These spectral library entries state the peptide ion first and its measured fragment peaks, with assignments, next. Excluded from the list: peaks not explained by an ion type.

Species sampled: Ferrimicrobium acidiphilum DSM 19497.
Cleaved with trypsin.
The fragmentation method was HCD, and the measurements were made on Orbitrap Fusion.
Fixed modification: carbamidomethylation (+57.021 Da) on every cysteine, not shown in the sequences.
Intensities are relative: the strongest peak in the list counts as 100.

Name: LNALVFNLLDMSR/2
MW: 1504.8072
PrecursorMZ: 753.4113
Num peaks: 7
228.133 21 b2
299.172 36 b3
621.304 17 y5
848.431 21 y7
995.502 100 y8
1094.570 63 y9
1278.694 23 y11
Estimated confidence: confident